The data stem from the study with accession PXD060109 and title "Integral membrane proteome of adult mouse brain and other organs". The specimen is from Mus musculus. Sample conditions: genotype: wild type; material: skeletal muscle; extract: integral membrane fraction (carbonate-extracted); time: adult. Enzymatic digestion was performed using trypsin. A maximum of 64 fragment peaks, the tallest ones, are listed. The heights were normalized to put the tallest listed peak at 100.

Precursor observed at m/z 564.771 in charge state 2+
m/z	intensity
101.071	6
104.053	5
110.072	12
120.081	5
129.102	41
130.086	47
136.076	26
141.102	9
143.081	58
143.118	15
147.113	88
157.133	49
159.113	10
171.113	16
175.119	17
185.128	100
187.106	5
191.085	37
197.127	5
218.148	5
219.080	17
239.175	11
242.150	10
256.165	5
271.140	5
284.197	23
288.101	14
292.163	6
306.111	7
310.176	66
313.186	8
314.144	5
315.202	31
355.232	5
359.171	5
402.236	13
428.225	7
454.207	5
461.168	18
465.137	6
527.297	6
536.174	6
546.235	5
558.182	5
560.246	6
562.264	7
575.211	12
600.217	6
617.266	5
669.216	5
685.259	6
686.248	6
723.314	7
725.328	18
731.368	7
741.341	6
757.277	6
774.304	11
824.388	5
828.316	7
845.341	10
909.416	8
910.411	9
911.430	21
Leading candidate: IAVAAQNC(triox)YK (probable, 90%)
PTMs: trioxidation on C8 | Molecular formula: C47H77N13O17S | Theoretical neutral mass: 1127.5281 Da | Matched intensity: 65% | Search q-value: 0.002 | Taxon: Mus musculus | Order not fixed by the main ion series: I1-A2, A5-Q6
What each peak is: 101.07: imm Q; 129.10: y1-H2O; 130.09: y1-NH3; 136.08: imm Y; 143.08: int. AA; 143.12: int. AV-CO; 147.11: y1; 157.13: a2; 171.11: int. AV; 185.13: b2; 242.15: int. AVA; 271.14: int. AAQ; 284.20: b3; 292.16: y2-H2O; 310.18: y2; 313.19: int. AVAA; 314.14: int. AQN; 355.23: b4; 461.17: y3; 465.14: int. AQNC(triox); 558.18: y4-NH3; 575.21: y4; 686.25: y5-NH3; 757.28: y6-NH3; 774.30: y6; 828.32: y7-NH3; 845.34: y7